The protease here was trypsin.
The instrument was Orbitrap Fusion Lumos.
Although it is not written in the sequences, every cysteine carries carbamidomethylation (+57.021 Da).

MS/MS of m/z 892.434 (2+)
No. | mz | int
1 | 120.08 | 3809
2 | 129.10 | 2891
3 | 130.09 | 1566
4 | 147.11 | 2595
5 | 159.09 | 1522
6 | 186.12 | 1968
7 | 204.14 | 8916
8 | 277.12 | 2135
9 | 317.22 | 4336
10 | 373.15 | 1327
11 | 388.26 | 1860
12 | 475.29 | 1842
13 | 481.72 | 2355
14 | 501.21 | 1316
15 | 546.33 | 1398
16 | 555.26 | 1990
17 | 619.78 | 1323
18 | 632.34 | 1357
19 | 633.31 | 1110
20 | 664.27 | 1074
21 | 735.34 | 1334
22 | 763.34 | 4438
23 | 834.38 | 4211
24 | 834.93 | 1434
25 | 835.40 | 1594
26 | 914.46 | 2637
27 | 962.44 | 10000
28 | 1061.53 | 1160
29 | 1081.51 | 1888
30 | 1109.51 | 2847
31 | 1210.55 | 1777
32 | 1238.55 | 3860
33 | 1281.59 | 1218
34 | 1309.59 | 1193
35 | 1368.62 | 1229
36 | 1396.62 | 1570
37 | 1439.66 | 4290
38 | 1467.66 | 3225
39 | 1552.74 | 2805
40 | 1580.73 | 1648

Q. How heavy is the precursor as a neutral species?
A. It comes to 1782.853 Da, via (m/z − 1.00728) × 2.

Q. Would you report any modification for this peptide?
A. No.

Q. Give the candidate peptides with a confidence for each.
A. DGGRDYVAQFEASALGK, probability 0.99

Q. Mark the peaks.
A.
* 962.44 = b(9)
* 204.14 = y(2)
* 763.34 = b(7)
* 317.22 = y(3)
* 1439.66 = a(14)
* 834.38 = b(8)
* 1238.55 = b(11)
* 120.08 = imm(F)
* 1467.66 = b(14)
* 129.10 = y(1)-H2O
* 1109.51 = b(10)
* 1552.74 = a(15)
* 147.11 = y(1)
* 481.72 = b(9)^2
* 277.12 = internal FE
* 555.26 = b(10)^2
* 186.12 = y(2)-H2O
* 1081.51 = a(10)
* 388.26 = y(4)
* 475.29 = y(5)
* 1210.55 = a(11)
* 1580.73 = b(15)
* 1396.62 = b(13)
* 130.09 = y(1)-NH3
* 834.93 = y(16)^2
* 546.33 = y(6)
* 735.34 = a(7)
* 619.78 = b(11)^2
* 501.21 = b(5)
* 1368.62 = a(13)
* 1281.59 = a(12)
* 1309.59 = b(12)
* 664.27 = b(6)